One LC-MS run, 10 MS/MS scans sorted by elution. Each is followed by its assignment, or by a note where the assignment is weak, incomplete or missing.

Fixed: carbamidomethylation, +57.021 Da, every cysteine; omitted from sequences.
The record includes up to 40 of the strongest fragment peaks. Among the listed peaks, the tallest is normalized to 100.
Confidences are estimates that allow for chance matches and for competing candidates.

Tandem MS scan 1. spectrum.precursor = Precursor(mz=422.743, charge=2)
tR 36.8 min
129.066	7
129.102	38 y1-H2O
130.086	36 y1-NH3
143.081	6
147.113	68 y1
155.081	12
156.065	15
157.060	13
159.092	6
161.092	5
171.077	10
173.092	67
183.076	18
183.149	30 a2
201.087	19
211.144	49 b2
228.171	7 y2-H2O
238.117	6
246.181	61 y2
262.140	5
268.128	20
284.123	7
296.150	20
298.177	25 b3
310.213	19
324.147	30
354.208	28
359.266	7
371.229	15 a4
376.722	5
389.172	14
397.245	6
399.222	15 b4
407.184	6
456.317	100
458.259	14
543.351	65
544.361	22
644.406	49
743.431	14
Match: LPSTAEVK (95%)
Monoisotopic mass: 843.4702 Da
Share of listed intensity explained: 36%
Protein: Nuclear factor NF-kappa-B p100 subunit (NFKB2, Q00653)
Species: Homo sapiens
Observed mass: 843.471 Da

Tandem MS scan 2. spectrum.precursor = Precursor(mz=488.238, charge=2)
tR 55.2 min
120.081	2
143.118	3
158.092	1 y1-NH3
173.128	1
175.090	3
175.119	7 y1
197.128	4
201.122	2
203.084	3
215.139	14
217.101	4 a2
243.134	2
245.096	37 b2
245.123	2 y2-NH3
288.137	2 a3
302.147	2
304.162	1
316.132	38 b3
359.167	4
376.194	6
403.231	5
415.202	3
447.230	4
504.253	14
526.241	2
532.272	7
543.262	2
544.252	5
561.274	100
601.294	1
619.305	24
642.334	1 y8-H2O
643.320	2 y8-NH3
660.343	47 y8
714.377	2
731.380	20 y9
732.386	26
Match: [+42.0106]-MAAAAGGAASR (90%)
Monoisotopic mass: 974.4604 Da
Share of listed intensity explained: 40%
Protein: Homeobox protein goosecoid-2 (GSC2, O15499)
Species: Homo sapiens
Observed mass: 974.461 Da

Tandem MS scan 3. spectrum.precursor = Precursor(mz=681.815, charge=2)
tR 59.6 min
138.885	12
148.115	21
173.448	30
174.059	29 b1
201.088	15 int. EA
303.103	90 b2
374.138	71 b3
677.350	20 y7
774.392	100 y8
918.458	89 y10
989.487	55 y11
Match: [+42.0106]-MEAAGSPAATETGK (90%)
Monoisotopic mass: 1361.6133 Da
Share of listed intensity explained: 88%
Protein: Partner of Y14 and mago (PYM1, Q9BRP8)
Species: Homo sapiens
Observed mass: 1361.615 Da

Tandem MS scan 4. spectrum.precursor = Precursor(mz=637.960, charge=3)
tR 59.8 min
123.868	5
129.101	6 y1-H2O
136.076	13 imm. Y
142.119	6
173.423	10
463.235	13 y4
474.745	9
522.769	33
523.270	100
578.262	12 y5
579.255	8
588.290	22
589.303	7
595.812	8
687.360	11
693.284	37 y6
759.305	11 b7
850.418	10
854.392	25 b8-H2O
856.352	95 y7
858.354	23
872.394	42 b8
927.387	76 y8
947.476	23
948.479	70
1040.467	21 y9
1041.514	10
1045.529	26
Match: EKEAEDGIIAYDDCGVK (90%)
Monoisotopic mass: 1910.8568 Da
Share of listed intensity explained: 48%
Protein: Cold shock domain-containing protein E1 (CSDE1, O75534)
Species: Homo sapiens
Observed mass: 1910.858 Da

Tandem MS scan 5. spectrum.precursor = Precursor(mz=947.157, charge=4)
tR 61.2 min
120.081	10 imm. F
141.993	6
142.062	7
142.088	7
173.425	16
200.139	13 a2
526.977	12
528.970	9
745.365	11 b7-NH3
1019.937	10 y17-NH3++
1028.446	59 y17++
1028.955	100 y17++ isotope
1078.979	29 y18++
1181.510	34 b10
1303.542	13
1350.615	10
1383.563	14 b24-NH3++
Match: NLQGSYVCVCDEGFTPTQDQHGCEEVEQPHHK (60%)
Observed mass: 3784.599 Da

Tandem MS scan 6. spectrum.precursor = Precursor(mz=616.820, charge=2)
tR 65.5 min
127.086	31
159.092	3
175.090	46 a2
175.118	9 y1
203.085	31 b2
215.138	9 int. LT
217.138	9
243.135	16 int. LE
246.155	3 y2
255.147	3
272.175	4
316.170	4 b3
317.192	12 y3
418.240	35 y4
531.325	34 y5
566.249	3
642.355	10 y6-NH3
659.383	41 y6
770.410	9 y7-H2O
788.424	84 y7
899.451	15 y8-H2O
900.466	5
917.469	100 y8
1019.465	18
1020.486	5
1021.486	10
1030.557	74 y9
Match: AMLEEQLTAAR (99%)
Monoisotopic mass: 1231.6231 Da
Share of listed intensity explained: 85%
Protein: Protein Daple (CCDC88C, Q9P219)
Species: Homo sapiens
Observed mass: 1231.625 Da

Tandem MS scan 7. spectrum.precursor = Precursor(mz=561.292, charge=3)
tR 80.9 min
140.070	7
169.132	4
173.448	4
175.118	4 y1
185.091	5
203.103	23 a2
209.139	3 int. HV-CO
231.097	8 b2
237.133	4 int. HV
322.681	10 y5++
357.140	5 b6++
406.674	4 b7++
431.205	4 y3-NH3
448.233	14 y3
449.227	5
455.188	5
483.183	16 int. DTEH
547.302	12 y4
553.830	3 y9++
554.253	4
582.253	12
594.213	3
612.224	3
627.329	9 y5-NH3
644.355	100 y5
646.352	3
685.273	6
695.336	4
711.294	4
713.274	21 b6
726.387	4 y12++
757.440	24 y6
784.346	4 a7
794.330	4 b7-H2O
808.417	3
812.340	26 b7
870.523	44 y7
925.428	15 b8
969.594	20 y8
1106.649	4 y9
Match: TEDTEHVIIPVCLR (99%)
Monoisotopic mass: 1680.8505 Da
Share of listed intensity explained: 84%
Protein: Ubiquitin carboxyl-terminal hydrolase 15 (USP15, Q9Y4E8)
Species: Homo sapiens
Observed mass: 1680.854 Da

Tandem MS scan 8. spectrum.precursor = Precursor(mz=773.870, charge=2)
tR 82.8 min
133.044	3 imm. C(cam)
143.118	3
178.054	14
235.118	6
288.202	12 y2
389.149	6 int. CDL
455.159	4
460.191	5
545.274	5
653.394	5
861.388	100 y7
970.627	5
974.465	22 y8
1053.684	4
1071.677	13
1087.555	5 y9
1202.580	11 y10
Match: LACDLLPCNSDLR (90%)
Monoisotopic mass: 1545.7279 Da
Share of listed intensity explained: 72%
Protein: Ankyrin repeat domain-containing protein 39 (ANKRD39, Q53RE8)
Species: Homo sapiens
Observed mass: 1545.725 Da

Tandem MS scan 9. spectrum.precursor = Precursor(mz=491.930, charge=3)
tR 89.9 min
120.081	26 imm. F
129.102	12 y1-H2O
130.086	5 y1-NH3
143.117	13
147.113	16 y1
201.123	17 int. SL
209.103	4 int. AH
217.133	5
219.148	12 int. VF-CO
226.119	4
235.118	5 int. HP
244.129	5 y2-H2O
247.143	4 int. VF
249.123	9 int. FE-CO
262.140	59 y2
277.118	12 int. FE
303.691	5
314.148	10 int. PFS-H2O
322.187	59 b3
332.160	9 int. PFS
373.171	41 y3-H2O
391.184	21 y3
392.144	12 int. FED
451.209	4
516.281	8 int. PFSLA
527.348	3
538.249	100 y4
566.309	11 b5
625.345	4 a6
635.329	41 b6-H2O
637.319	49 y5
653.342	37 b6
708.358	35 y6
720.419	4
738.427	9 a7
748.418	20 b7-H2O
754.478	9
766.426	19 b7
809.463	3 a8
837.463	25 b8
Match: LAHPFSLAVFEDK (99%)
Monoisotopic mass: 1472.7664 Da
Share of listed intensity explained: 94%
Protein: Low-density lipoprotein receptor (LDLR, P01130)
Species: Homo sapiens
Observed mass: 1472.768 Da

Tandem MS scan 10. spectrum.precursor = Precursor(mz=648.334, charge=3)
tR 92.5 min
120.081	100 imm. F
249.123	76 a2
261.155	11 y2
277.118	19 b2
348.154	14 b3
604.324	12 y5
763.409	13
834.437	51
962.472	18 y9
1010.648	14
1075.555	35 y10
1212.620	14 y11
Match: FEAAAIQHLESAATELNK (90%)
Monoisotopic mass: 1941.9796 Da
Share of listed intensity explained: 79%
Protein: Diacylglycerol kinase kappa (DGKK, Q5KSL6)
Species: Homo sapiens
Observed mass: 1941.980 Da

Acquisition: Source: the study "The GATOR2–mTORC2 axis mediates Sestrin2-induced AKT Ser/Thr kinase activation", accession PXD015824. The sample derives from Homo sapiens. Sample conditions: strain: HepG2; material: cell lysate; extract: anti-Flag pull-down; time: 24 h after adenovirus. Proteolysis was carried out with trypsin. How were the spectra acquired? On Orbitrap Fusion, using HCD.